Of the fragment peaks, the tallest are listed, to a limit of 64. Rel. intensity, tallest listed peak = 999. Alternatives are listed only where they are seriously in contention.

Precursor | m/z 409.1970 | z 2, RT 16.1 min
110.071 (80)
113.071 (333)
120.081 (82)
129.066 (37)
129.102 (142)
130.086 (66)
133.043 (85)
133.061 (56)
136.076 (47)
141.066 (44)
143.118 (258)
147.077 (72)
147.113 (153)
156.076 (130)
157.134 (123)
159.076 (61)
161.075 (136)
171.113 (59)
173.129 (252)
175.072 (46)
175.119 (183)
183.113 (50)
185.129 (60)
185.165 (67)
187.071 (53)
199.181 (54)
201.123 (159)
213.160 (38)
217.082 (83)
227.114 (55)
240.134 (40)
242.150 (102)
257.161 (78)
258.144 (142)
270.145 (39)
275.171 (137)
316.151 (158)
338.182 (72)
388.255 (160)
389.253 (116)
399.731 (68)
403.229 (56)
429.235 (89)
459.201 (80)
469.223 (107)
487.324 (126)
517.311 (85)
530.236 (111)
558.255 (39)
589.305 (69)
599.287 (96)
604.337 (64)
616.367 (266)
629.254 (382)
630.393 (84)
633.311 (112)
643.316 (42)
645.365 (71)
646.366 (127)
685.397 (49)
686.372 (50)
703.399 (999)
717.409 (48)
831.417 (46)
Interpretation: SSLATMAH (0.80) / something else (0.20)
Precursor neutral mass: 816.379 Da
Labelled peaks:
  110.07 imm. H
  147.08 a2
  156.08 y1
  175.07 b2
  227.11 y2
  270.15 b3-H2O
  459.20 y4
  530.24 y5
  643.32 y6

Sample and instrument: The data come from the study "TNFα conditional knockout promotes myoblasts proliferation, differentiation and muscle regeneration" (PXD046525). In terms of species, the sample is from Mus musculus. Conditions of this sample: material: primary myoblasts; genotype: floxed control (Tnf flox); time: 2 days differentiation; extract: cytoplasmic protein fraction. Digested with trypsin. The peptide ions were fragmented by HCD; the mass spectrometer was Orbitrap Exploris 480.